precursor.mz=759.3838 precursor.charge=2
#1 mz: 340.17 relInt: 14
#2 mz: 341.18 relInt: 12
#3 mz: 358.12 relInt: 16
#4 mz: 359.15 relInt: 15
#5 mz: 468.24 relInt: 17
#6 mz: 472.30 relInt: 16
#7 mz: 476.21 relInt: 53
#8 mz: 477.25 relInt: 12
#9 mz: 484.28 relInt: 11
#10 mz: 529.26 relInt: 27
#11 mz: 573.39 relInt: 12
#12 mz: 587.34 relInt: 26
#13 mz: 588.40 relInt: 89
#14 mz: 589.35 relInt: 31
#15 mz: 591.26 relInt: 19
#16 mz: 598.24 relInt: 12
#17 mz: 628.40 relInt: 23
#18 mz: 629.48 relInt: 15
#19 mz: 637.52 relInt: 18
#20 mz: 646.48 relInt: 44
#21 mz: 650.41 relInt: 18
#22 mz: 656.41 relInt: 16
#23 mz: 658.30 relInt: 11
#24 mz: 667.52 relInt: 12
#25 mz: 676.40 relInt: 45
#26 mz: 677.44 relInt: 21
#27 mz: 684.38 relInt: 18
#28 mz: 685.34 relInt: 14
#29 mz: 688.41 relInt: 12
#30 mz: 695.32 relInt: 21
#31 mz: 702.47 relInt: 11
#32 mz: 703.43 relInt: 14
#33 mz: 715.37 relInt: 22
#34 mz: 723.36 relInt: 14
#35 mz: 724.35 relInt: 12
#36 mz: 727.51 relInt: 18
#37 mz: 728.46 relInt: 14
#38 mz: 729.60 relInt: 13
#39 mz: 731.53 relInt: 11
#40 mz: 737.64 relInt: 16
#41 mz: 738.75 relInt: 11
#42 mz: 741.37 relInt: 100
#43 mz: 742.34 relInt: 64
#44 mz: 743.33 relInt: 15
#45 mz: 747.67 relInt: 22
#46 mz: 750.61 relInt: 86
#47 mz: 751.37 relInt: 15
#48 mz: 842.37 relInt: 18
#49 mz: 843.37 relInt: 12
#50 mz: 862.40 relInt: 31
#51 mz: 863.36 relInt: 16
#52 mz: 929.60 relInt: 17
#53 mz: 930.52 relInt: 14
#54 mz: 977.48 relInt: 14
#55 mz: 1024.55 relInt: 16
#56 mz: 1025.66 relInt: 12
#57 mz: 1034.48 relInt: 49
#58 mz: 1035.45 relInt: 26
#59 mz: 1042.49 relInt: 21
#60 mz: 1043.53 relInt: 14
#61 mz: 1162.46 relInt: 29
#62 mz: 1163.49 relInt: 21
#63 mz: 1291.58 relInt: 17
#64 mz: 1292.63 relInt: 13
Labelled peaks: y4 at 476.21, y5 +L at 589.35, y6 +S at 676.40, y7 +W at 862.40, y8 +D at 977.48, y9 +G at 1034.48, y10 +Q at 1162.46, y11 +E at 1291.58, y11^2 at 646.48, b4 at 484.28, b6 +GD at 656.41, b7 +W at 842.37, b9 +SL at 1042.49, y6-H2O at 658.30, b9-H2O at 1024.55, prec-H2O^2 at 750.61, y4 M+1 at 477.25, y6 M+1 at 677.44, b7 M+1 at 843.37, y7 M+1 at 863.36, b9-H2O M+1 at 1025.66, y9 M+1 at 1035.45, b9 M+1 at 1043.53, y10 M+1 at 1163.49, y11 M+1 at 1292.63
Possible sequences:
1. LLEQGDWSLSQNK	99%
PTMs: none; Elemental formula: C66H104N18O23; Theoretical neutral mass: 1516.7522 Da; Precursor error: +0.6 ppm; Share of listed intensity explained: 44%; Bond coverage: 8 of 12; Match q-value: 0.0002; Specificity: one end was not made by the enzyme

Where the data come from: How were the spectra acquired? On Orbitrap Fusion ETD, using CID. Fragment m/z values are accurate only to about 0.5. No biological sample was used; the peptides were synthesised.